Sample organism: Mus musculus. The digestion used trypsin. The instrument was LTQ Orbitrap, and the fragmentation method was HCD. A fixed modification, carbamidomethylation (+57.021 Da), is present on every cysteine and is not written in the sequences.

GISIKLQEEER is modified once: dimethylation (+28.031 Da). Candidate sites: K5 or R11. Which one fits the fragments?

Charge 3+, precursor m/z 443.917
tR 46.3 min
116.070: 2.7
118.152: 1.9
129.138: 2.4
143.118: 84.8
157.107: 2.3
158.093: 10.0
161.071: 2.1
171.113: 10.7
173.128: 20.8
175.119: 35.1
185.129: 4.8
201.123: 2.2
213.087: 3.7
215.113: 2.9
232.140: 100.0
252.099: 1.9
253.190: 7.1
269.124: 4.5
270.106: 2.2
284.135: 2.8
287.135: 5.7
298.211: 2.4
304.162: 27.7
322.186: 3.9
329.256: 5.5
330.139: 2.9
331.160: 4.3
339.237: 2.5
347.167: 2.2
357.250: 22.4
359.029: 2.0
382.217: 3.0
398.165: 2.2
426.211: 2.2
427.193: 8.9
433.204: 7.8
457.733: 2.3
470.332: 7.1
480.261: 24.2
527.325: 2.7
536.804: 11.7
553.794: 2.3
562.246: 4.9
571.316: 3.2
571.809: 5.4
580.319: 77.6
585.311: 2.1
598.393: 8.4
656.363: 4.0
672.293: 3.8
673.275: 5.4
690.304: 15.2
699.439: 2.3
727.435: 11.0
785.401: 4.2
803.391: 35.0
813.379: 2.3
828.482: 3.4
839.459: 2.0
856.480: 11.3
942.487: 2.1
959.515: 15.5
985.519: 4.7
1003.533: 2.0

The modification sits at K5, so the peptide is GISIK[Dimethyl]LQEEER. Ion(s) y1 at 175.119, y2 at 304.162 and y6 at 803.391: match for K5, no match for R11.

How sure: 0.90
Peak labels:
143.118,a2
157.107,y1-H2O
158.093,y1-NH3
171.113,b2
173.128,int. IS-CO
175.119,y1
201.123,int. IS
287.135,y2-NH3
304.162,y2
339.237,int. SIK[Dimethyl]-H2O
357.250,int. SIK[Dimethyl]
433.204,y3
470.332,int. ISIK[Dimethyl]
480.261,y7^2+
536.804,y8^2+
562.246,y4
571.316,y9-H2O^2+
571.809,y9-NH3^2+
580.319,y9^2+
672.293,y5-H2O
673.275,y5-NH3
690.304,y5
803.391,y6
942.487,y7-NH3
959.515,y7